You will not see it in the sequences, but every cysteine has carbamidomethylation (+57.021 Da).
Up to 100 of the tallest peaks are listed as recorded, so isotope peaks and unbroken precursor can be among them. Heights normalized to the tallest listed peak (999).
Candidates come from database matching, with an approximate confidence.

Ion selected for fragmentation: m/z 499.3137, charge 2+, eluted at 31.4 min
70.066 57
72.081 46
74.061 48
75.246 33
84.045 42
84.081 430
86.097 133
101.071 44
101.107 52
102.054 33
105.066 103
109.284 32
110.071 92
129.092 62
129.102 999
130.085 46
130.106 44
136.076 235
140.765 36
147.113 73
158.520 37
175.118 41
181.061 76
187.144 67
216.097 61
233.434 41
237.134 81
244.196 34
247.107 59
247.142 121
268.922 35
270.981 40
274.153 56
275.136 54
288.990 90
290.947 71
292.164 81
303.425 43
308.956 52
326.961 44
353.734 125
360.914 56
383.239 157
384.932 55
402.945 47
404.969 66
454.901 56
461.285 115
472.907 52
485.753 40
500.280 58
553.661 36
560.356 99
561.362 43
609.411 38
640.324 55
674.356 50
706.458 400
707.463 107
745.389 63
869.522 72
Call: KYPLIHVK, almost certain
Formula: C49H80N12O10; Explained intensity: 63%; Backbone bonds with an ion: 5 of 7; Protein: NAD kinase (ppnK, A0ABM5M019); Taxon: Bacillus atrophaeus; Observed mass: 996.613 Da
Annotated peaks: immonium P at 70.066, immonium V at 72.081, immonium K-17 at 84.081, immonium L/I at 86.097, a1 at 101.107, immonium H at 110.071, y1-18 at 129.102, y1-17 at 130.085, y1-18 iso1 at 130.106, immonium Y at 136.076, y1 at 147.113, b2-18 at 274.153, b2-17 at 275.136, b2 at 292.164, y6^2 at 353.734, y3 at 383.239, internal-PLIH at 461.285, internal-PLIHV at 560.356, internal-PLIHV iso1 at 561.362, y5 at 609.411, y6 at 706.458, y6 iso1 at 707.463, y7 at 869.522

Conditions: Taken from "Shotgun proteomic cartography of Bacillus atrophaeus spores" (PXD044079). Source organism: Bacillus atrophaeus ATCC 9372. Sample conditions: strain: ATCC 9372; material: spores; extract: SDS-PAGE single band, trypsin digest. Cleaved with trypsin. MS instrument: Q Exactive HF.